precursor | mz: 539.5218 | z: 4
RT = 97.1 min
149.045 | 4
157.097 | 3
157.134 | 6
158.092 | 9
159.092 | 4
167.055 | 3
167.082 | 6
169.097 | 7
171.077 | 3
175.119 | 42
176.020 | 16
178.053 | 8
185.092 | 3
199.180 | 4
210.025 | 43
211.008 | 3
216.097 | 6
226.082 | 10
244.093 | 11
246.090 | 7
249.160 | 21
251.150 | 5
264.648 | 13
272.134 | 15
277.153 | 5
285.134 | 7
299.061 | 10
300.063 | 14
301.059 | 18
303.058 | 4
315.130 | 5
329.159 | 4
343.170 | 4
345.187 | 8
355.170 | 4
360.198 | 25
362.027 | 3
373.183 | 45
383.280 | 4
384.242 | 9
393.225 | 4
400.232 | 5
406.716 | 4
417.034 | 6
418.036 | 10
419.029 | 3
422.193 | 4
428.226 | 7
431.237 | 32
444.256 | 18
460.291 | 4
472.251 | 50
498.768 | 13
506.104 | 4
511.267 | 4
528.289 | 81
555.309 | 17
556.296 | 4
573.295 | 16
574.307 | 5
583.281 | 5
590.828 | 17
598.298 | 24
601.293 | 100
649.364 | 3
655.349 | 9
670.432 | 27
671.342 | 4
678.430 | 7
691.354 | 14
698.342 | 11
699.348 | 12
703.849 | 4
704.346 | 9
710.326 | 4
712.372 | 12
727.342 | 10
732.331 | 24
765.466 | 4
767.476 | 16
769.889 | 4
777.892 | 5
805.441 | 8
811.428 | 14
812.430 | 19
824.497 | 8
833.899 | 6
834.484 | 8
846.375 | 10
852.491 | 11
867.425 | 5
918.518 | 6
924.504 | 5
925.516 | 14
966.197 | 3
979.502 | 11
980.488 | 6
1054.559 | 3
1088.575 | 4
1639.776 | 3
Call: RDTVEMNEAILREPYYR
Assignment confidence: very high, 99%
Other contenders: -
Modified residues: none
Calculated mass: 2154.0528 Da
Precursor mass error: +2.5 ppm
Intensity explained: 40%
Protein: Uncharacterized protein (LtaPh_0508800, A0A640K953)
Protein positions: 34-50
Species: Leishmania tarentolae
Observed mass: 2154.058 Da
Residues the ladder does not order: R1-D2, L11-R12, P14-Y16
Fragment ions: 601.293 -> b5, 472.251 -> b4, 373.183 -> b3, 175.119 -> y1, 598.298 -> y4, 732.331 -> b6, 444.256 -> a4, 590.828 -> y9^2, 555.309 -> y8^2, 573.295 -> a5, 272.134 -> b2, 498.768 -> y7^2, 712.372 -> y11^2, 979.502 -> y7-NH3, 727.342 -> y5, 846.375 -> b7, 655.349 -> y10^2, 158.092 -> y1-NH3, 345.187 -> a3, 833.899 -> y13-NH3^2, 583.281 -> b5-H2O, 777.892 -> y12^2, 315.130 -> internal-NEA, 355.170 -> b3-H2O
Probable second peptide in the scan: LYFHHLLYPAGGAR, 3+, precursor 538.96. Ions: 277.153 -> b2, 360.198 -> y4, 431.237 -> y5, 528.289 -> y6, 691.354 -> y7, 698.342 -> b5, 811.428 -> b6, 924.504 -> b7

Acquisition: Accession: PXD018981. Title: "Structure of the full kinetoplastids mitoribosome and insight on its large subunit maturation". Species listed for the study: Leishmania tarentolae and Trypanosoma cruzi cruzi. Proteolysis was carried out with trypsin. Data were collected with HCD fragmentation on Q Exactive.